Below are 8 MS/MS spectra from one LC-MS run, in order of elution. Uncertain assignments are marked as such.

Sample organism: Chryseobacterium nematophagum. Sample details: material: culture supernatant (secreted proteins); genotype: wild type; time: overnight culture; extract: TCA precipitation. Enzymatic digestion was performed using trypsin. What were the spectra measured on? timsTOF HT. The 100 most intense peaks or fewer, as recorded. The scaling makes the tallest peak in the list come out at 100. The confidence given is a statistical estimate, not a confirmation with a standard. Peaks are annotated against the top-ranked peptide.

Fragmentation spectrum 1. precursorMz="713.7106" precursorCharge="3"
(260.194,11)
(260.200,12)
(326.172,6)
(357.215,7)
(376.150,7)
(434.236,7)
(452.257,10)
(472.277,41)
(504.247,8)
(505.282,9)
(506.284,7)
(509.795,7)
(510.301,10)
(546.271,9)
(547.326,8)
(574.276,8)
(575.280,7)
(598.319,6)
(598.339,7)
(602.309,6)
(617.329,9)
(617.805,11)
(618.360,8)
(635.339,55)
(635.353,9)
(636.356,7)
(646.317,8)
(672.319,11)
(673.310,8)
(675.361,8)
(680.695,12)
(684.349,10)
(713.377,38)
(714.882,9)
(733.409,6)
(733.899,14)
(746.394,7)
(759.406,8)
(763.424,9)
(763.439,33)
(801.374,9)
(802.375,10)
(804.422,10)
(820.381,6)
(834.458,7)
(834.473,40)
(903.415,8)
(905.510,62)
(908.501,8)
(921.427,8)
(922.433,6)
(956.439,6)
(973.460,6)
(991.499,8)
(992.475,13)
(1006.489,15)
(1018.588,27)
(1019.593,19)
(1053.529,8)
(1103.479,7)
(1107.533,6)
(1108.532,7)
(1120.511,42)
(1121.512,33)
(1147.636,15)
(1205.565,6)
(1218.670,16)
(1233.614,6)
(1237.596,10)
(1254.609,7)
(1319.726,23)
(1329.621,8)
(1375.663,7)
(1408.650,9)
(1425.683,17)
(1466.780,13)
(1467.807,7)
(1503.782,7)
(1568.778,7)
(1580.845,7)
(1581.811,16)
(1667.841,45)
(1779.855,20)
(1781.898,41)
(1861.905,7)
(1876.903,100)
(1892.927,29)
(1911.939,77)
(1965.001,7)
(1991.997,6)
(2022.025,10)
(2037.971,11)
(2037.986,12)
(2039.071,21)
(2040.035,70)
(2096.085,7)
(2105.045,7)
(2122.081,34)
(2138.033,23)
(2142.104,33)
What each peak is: no ion series assigned
Suggested sequence: unknown
Some peaks fit a peptide that may have been co-isolated: VKENSNFTAELAAKYPDIK, charge 3, m/z 713.38; its peaks: b3 at 357.215, y4 at 472.277, y5 at 635.339, y6 at 763.439, y7 at 834.473, y8 at 905.510, y9 at 1018.588, y10 at 1147.636, y11 at 1218.670, b11 at 1233.614, y12 at 1319.726, y13 at 1466.780, b14 at 1503.782, y16 at 1781.898, b18 at 1991.997

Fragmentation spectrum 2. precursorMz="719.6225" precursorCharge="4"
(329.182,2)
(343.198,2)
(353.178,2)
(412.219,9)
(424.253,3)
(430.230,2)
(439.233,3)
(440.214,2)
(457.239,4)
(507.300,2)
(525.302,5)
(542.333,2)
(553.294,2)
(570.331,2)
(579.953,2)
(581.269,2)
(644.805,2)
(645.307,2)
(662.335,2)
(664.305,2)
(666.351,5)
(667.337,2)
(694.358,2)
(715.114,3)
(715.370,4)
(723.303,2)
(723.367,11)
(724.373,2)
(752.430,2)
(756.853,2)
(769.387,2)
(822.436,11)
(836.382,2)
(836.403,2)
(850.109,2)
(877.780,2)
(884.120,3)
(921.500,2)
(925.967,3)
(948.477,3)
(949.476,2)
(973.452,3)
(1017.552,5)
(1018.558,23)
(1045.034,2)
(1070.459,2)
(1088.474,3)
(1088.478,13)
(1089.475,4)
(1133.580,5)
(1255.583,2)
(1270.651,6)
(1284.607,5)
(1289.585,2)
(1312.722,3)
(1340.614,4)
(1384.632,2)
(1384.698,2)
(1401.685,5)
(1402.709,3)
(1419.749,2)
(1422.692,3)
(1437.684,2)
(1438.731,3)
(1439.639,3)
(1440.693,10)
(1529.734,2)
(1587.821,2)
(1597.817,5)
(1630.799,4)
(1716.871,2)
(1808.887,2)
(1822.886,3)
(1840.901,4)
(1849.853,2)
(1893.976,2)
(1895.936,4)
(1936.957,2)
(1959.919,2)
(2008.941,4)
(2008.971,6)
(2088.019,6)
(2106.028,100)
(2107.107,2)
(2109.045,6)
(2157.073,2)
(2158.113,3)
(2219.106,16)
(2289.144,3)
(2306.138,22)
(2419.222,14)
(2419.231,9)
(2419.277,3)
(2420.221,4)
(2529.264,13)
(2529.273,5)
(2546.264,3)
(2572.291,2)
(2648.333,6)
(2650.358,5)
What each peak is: b3 at 329.182, internal ITQ at 343.198, y7-18^2+ at 353.178, internal TQIS at 430.230, b4-18 at 439.233, b4-17 at 440.214, b4 at 457.239, a5 at 542.333, b5-17 at 553.294, b5 at 570.331, y6 at 666.351, p-18^4+ at 715.114, p-17^4+ at 715.370, y7 at 723.367, y7 M+1 at 724.373, b7-18 at 752.430, y23^3+ at 769.387, y8 at 822.436, y9 at 921.500, y10 at 1018.558, y11 at 1133.580, y12 at 1270.651, b16-18 at 1587.821, b18-17 at 1840.901, b19-18 at 1936.957, y20 at 2008.971, y21-18 at 2088.019, y21 at 2106.028, y22 at 2219.106, b23-18 at 2289.144, y23 at 2306.138, y24 at 2419.222, y24 M+1 at 2420.221, y25-18 at 2529.273, y26 at 2648.333
Suggested sequence: NITQISIPGTHDSGALHDPVVGPSYTAK - confident
Bond coverage: 14 of 27
Order taken from the database: N1-I2, G9-L16, P23-K28

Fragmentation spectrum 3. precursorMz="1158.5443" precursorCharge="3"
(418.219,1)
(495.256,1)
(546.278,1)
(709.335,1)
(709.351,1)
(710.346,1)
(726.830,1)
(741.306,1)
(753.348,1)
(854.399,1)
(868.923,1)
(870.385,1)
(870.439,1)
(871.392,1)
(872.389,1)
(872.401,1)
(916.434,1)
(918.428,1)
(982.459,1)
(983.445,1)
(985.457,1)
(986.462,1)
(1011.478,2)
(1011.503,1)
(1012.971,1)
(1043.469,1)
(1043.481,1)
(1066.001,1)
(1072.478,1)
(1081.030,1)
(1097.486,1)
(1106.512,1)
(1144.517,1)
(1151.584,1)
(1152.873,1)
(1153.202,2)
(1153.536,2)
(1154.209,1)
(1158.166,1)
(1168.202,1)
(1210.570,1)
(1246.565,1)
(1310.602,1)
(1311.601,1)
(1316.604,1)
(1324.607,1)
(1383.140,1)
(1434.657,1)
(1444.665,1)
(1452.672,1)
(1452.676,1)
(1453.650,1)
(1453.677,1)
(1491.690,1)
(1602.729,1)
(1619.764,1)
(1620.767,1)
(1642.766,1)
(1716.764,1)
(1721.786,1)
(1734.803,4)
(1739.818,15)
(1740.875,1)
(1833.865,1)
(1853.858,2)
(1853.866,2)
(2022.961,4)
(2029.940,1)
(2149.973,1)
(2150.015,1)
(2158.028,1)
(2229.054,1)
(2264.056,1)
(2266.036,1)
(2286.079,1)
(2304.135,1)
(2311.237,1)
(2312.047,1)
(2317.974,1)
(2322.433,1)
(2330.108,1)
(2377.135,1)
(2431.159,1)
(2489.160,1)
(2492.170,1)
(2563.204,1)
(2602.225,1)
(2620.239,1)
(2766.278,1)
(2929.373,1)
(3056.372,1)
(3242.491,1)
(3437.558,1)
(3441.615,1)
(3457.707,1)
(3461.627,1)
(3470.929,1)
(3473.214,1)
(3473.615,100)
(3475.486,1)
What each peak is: y3 at 418.219, internal PPTQA at 495.256, y4 at 546.278, b7 at 854.399, b17^2+ at 916.434, y16-18^2+ at 918.428, b9 at 982.459, y18^2+ at 1011.478, y8 at 1043.469, b10 at 1097.486, b21-17^2+ at 1106.512, y9 at 1144.517, p-17^3+ at 1152.873, p-17^3+ M+1 at 1153.202, p-17^3+ M+2 at 1153.536, b11 at 1210.570, y11 at 1316.604, b12 at 1324.607, b26^2+ at 1383.140, b13-18 at 1434.657, y12 at 1444.665, b13 at 1452.672, b13 M+1 at 1453.677, y14 at 1642.766, b16 at 1734.803, y15 at 1739.818, y16 at 1853.858, y19 at 2150.015, b20 at 2158.028, b21 at 2229.054, y20 at 2264.056, b22 at 2330.108, y21 at 2377.135, b23 at 2431.159, y22 at 2492.170, y23 at 2563.204, b25 at 2602.225, y24 at 2620.239, b29 at 3242.491, p at 3473.615
Suggested sequence: AWMTHNLGADINQPANPPTQATTGNYYQWGR - possible

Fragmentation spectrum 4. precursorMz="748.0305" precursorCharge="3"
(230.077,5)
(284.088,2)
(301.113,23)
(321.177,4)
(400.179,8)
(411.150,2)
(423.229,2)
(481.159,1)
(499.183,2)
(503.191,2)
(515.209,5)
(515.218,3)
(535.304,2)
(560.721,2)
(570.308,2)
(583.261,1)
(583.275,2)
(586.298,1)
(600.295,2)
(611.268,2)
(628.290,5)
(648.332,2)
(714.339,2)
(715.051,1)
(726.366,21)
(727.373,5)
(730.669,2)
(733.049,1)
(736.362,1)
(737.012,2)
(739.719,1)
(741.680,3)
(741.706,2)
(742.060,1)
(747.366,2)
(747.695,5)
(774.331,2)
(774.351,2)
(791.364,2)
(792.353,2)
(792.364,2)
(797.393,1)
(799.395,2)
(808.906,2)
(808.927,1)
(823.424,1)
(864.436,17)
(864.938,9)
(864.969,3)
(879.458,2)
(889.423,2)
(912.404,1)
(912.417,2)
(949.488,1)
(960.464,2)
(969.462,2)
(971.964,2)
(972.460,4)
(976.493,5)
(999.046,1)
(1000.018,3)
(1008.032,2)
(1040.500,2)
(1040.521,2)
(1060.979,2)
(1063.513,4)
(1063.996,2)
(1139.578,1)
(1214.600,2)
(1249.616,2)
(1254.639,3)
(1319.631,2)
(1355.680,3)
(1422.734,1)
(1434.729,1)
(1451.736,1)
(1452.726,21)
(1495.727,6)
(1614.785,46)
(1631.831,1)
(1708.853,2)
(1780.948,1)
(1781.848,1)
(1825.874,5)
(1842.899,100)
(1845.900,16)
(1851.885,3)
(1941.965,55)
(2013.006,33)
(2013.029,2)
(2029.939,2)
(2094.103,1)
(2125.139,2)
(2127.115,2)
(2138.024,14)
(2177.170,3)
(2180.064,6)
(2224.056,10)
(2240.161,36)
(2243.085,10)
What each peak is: b2 at 230.077, b3-17 at 284.088, b3 at 301.113, y3 at 321.177, b4 at 400.179, b5 at 515.209, y5 at 535.304, a6 at 600.295, b6-17 at 611.268, b6 at 628.290, y6-18 at 648.332, b13-18^2+ at 714.339, y13^2+ at 726.366, b7-17 at 774.331, b7 at 791.364, b7 M+1 at 792.364, y7 at 797.393, y14-17^2+ at 799.395, y15^2+ at 864.436, y15^2+ M+1 at 864.938, y8 at 912.417, y9 at 1040.521, y10 at 1139.578, y11-18 at 1249.616, y13 at 1451.736, y14 at 1614.785, y16-17 at 1825.874, y16 at 1842.899, y17 at 1941.965, y18 at 2013.006
Suggested sequence: NDAVDIYPSQVKDMMTISSK - confident
Bond coverage: 12 of 19
Order taken from the database: N1-D2, P8-Q10, T16-I17, S18-K20

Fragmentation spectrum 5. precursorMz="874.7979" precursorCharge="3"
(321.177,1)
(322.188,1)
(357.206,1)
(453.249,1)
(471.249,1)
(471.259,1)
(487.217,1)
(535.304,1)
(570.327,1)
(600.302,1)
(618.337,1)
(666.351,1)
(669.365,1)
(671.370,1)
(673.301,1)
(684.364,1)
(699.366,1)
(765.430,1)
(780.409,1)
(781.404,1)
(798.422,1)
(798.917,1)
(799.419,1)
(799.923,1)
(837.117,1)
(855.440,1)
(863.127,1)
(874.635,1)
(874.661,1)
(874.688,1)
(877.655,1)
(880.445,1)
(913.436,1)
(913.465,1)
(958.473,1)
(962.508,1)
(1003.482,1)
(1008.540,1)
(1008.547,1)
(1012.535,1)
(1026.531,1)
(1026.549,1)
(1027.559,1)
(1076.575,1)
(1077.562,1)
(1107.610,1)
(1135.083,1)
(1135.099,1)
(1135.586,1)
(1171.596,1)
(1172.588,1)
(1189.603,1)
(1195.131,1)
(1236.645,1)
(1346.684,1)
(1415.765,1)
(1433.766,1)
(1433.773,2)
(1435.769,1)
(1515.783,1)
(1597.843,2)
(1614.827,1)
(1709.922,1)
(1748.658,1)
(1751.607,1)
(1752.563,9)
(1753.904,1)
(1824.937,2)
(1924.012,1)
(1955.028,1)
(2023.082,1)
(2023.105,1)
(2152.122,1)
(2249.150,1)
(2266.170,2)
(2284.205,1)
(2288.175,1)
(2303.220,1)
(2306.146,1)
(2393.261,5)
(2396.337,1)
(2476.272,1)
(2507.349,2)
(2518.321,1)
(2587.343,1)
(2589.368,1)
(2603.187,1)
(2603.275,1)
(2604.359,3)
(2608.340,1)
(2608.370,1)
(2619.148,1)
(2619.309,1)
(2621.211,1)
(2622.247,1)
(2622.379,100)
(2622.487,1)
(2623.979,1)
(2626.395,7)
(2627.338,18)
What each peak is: y3 at 321.177, b4-18 at 453.249, b4 at 471.259, y5 at 535.304, b5 at 600.302, y11^2+ at 618.337, y6 at 666.351, a6 at 671.370, b6 at 699.366, y14^2+ at 798.917, y14^2+ M+1 at 799.419, y14^2+ M+2 at 799.923, y8 at 880.445, b8 at 913.465, y17^2+ at 962.508, y9 at 1008.540, b9 at 1026.549, b9 M+1 at 1027.559, y19^2+ at 1076.575, y10 at 1107.610, b10-18 at 1171.596, b10-17 at 1172.588, b10 at 1189.603, b21^2+ at 1195.131, y13-18 at 1415.765, y13 at 1433.773, b13 at 1515.783, b14 at 1614.827, y15 at 1709.922, y16 at 1824.937, y17 at 1924.012, y18 at 2023.082, y19 at 2152.122, y20-17 at 2249.150, y20 at 2266.170, b20-18 at 2284.205, b22 at 2476.272, y22 at 2507.349, p at 2622.379
Suggested sequence: DIKNEVVDIYPTQVKDVMTISSK - probable
Bond coverage: 18 of 22
Order taken from the database: I2-K3, P11-T12, D16-V17, T19-I20

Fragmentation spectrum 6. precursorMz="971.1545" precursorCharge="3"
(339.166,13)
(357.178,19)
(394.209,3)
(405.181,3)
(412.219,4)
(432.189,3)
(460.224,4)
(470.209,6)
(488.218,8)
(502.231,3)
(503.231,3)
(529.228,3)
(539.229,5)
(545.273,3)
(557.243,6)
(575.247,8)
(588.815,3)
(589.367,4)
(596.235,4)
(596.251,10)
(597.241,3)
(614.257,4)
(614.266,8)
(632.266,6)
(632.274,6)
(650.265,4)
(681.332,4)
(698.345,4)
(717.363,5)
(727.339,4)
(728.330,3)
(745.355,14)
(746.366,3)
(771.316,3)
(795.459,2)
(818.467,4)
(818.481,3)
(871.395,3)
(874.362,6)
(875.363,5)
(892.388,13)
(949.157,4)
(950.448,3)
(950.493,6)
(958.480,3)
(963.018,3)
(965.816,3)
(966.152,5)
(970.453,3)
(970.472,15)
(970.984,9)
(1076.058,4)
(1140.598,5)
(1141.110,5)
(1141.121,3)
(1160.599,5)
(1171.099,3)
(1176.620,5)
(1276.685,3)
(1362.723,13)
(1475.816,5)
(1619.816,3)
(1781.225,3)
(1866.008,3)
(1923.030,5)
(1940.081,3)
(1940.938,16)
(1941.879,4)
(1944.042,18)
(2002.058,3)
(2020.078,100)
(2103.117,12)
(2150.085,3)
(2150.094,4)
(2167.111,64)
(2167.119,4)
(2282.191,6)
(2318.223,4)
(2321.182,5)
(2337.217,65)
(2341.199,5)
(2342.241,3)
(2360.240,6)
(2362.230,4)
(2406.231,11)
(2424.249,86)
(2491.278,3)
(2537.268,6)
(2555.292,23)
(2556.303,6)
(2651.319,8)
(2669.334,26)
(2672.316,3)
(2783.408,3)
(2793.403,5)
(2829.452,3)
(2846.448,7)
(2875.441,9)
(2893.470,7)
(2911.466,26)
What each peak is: b3-18 at 339.166, b3 at 357.178, internal SGIM[+15.9949] at 405.181, internal PGNY at 432.189, a4 at 460.224, b4-18 at 470.209, b4 at 488.218, internal PGNYI at 545.273, b5-18 at 557.243, b5 at 575.247, y10^2+ at 588.815, y5 at 589.367, b6-18 at 614.257, b6 at 632.274, a7 at 717.363, b7-18 at 727.339, b7-17 at 728.330, b7 at 745.355, y7 at 818.467, b8 at 892.388, y20^2+ at 1140.598, y20^2+ M+1 at 1141.110, y21-17^2+ at 1160.599, y10 at 1176.620, y12 at 1362.723, y13 at 1475.816, y16 at 1866.008, y17 at 1923.030, y18-18 at 2002.058, y18 at 2020.078, y19-64 at 2103.117, y19-17 at 2150.085, y19 at 2167.111, y21 at 2337.217, y22-64 at 2360.240, y22-18 at 2406.231, y22 at 2424.249, y23-64 at 2491.278, y23-18 at 2537.268, y23 at 2555.292, y23 M+1 at 2556.303, y24-18 at 2651.319, y24 at 2669.334, p at 2911.466
Suggested sequence: EINMSGIM[+15.9949]PGNYIISVETQTQTVNKK - confident
Bond coverage: 14 of 25
Order taken from the database: E1-I2, N11-I13, S15-V16, E17-Q19, T20-Q21, T22-K26

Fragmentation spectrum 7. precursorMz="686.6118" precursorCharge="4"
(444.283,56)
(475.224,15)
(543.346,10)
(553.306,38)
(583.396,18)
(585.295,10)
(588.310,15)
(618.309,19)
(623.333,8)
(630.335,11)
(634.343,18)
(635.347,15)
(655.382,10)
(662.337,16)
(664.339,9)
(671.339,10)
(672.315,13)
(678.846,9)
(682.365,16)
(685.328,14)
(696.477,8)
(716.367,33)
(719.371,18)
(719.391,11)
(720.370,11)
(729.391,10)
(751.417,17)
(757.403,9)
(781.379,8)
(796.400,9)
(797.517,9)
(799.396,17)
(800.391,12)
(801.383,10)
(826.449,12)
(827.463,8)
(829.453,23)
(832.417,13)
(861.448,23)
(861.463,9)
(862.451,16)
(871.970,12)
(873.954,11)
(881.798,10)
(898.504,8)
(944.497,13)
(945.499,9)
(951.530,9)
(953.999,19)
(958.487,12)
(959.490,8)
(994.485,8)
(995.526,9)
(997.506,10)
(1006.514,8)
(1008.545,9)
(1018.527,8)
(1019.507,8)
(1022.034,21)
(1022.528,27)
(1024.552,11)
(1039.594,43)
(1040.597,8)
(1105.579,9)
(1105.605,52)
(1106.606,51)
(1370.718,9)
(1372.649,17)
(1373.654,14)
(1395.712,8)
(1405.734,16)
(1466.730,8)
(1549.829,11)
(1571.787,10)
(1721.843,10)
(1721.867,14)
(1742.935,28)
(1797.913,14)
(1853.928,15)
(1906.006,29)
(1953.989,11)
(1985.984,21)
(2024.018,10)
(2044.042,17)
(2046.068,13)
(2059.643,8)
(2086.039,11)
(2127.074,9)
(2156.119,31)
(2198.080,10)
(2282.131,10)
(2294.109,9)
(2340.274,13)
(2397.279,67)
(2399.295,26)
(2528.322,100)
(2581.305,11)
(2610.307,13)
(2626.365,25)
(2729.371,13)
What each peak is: y4 at 444.283, y5 at 543.346, y10^2+ at 553.306, p-17^4+ at 682.365, y19^3+ at 719.371, y13^2+ at 729.391, y16^2+ at 871.970, y17-18^2+ at 944.497, y8 at 951.530, y9 at 1008.545, y18^2+ at 1022.034, y18^2+ M+1 at 1022.528, y10 at 1105.605, y10 M+1 at 1106.606, y16 at 1742.935, y17 at 1906.006, y19 at 2156.119, b21-18 at 2282.131, y21 at 2340.274, y22 at 2397.279, y23 at 2528.322
Suggested sequence: TNMGAIIHYTAINTHPGFFNVPVTK - confident
Bond coverage: 13 of 24
Order taken from the database: T1-N2, A5-I6, T10-I12, N13-H15, F18-N20, P22-K25

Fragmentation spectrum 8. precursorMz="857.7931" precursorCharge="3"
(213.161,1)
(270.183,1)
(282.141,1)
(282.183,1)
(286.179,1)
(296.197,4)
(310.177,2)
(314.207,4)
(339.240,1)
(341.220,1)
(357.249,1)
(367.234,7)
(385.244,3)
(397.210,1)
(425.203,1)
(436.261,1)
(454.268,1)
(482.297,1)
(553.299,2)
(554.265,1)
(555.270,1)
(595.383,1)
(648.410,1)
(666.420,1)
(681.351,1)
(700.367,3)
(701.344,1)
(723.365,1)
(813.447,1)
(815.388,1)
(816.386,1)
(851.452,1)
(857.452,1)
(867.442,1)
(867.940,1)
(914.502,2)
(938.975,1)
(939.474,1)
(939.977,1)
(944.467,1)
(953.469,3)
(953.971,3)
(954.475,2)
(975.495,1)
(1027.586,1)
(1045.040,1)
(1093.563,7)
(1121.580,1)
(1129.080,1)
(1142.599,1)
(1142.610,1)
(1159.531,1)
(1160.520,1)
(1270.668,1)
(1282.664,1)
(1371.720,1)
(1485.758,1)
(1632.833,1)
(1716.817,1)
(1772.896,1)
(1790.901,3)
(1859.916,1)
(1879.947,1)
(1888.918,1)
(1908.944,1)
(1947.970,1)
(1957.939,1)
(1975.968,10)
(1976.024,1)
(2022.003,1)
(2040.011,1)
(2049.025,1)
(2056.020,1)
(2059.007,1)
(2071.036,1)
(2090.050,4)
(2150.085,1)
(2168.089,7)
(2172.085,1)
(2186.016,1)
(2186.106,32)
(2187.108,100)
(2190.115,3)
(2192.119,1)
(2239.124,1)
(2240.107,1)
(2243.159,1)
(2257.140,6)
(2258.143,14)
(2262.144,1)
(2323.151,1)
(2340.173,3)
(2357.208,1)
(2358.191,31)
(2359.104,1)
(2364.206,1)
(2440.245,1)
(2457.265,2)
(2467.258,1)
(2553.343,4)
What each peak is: no ion series assigned
Suggested sequence: no confident match
Some peaks fit a peptide that may have been co-isolated: LVTAPLANGTFNTQDLTLFKDYK, charge 3, m/z 857.46; its peaks: b2 at 213.161, y2 at 310.177, b3 at 314.207, b4 at 385.244, y3 at 425.203, b5 at 482.297, y4 at 553.299, b6 at 595.383, b7 at 666.420, y5 at 700.367, y6 at 813.447, y7 at 914.502, y8 at 1027.586, y9 at 1142.610, y10 at 1270.668, y11 at 1371.720, y12 at 1485.758, y13 at 1632.833, y15 at 1790.901, y17 at 1975.968, y19 at 2186.106, y20 at 2257.140, y21 at 2358.191, y22 at 2457.265